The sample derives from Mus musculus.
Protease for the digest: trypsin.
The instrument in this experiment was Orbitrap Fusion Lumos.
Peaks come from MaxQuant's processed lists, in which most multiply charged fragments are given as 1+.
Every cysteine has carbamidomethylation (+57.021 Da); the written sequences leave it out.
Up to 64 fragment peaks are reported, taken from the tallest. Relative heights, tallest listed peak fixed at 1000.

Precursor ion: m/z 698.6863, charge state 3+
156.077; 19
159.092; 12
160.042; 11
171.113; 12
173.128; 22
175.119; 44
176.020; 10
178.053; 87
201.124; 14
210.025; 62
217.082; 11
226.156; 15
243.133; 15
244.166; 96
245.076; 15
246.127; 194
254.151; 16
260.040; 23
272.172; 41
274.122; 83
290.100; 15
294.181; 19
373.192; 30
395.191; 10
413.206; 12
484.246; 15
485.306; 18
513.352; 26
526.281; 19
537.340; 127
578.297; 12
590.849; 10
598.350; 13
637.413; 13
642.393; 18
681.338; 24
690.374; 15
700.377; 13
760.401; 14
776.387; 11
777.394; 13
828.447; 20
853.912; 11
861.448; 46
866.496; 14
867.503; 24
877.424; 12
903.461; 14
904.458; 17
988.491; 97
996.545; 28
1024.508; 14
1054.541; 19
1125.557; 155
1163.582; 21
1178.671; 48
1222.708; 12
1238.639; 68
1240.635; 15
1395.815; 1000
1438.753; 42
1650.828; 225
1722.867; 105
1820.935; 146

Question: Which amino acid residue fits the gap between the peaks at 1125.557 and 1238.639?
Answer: It works out to 113.082, which fits leucine or isoleucine (L/I) (residue mass 113.084).

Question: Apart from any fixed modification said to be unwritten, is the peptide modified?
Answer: None to report.

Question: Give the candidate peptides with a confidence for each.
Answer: CIVAPDTVIHCEGEPIKR
Confidence: 99%

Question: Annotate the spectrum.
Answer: 175.119 y1, 246.127 a2, 274.122 b2, 373.192 b3, 413.206 internal PDTV, 513.352 y4, 642.393 y5, 777.394 y13++, 828.447 y7, 861.448 y15++, 988.491 y8, 1125.557 y9, 1238.639 y10, 1438.753 y12, 1650.828 y14, 1820.935 y16

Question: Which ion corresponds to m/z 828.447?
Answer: The signal at m/z 828.447 corresponds to y7, namely the last 7 residues (EGEPIKR), charge 1+.